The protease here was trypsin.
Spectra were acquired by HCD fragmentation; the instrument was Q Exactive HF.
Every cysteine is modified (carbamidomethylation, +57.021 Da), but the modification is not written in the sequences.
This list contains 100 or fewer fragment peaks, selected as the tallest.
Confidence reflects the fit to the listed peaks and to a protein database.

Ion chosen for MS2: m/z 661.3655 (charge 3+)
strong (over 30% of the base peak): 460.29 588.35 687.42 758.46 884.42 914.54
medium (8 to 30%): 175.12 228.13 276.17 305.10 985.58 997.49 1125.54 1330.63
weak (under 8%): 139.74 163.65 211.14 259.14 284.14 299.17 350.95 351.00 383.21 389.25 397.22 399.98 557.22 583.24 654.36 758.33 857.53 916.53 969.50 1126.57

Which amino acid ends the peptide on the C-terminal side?
Arginine, R.

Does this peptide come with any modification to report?
No, none.

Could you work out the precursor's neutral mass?
By the relation M = (m/z − 1.00728) × 3, M is 1981.075 Da.

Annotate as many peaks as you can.
175.12 -> y1+, 276.17 -> y2+, 389.25 -> y3+, 460.29 -> y4+, 588.35 -> y5+, 687.42 -> y6+, 758.46 -> y7+, 857.53 -> y8+, 914.54 -> y9+, 985.58 -> y10+, 211.14 -> b2+, 397.22 -> b3+, 654.36 -> b6+, 884.42 -> b8+, 997.49 -> b9+, 1125.54 -> b11+, 259.14 -> y2-NH3+, 969.50 -> a9+, 228.13 -> int(VQ), 284.14 -> int(PW), 299.17 -> int(AVQ), 383.21 -> int(PWV)

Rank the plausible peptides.
IPWVSADDIAGVAVQALTR, probability 99%